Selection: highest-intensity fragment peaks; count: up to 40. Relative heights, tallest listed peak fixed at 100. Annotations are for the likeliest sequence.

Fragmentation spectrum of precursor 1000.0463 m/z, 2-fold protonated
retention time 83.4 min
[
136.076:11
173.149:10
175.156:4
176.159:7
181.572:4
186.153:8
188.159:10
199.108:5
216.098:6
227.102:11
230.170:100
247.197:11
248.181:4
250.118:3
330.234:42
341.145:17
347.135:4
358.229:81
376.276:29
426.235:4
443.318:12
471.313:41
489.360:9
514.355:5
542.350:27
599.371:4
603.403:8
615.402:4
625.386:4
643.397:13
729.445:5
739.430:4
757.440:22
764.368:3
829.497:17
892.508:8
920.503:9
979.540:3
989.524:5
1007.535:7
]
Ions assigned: 376.276 -> y1; 489.360 -> y2; 603.403 -> y3; 829.497 -> y5; 358.229 -> b1; 471.313 -> b2; 542.350 -> b3; 643.397 -> b4; 757.440 -> b5; 920.503 -> b6; 1007.535 -> b7; 625.386 -> b4-H2O; 739.430 -> b5-H2O; 989.524 -> b7-H2O; 330.234 -> a1; 443.318 -> a2; 514.355 -> a3; 615.402 -> a4; 729.445 -> a5; 892.508 -> a6; 979.540 -> a7; 199.108 -> internal-PE-CO; 216.098 -> internal-TN; 227.102 -> internal-PE; 341.145 -> internal-PEN; 136.076 -> imm Y; 230.170 -> tag ion
Sequence: [TMT6plex]-QLATNYSYPENIK[TMT6plex] (confidence 99%)
Formula: C85[13C]8H145N19[15N]2O27 | Calculated mass: 1998.0828 Da | Precursor mass error: -2.4 ppm | Matched intensity: 87% | Backbone bonds with an ion: 11 of 12 | Source protein: A-kinase anchor protein SPHKAP (Sphkap, Q6NSW3) | Protein positions: 315-327 | Precursor neutral mass: 1998.078 Da

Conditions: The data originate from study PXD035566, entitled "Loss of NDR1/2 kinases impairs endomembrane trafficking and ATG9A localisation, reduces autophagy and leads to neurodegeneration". Sample organism: Mus musculus. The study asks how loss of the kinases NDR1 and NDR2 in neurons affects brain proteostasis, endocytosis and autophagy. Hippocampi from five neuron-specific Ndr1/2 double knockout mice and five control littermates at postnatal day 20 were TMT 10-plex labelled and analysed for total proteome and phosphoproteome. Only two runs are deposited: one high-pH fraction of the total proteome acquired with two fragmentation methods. Sample conditions: strain: C57BL/6J background; material: hippocampus; time: postnatal day 20; extract: total proteome (phospho-enrichment flow-through), high-pH reversed-phase fraction; tmt mix: 5 control and 5 Ndr1/2 double knockout hippocampi; fraction: high-pH fraction 4. Digested with trypsin. These are HCD spectra acquired on Orbitrap Eclipse.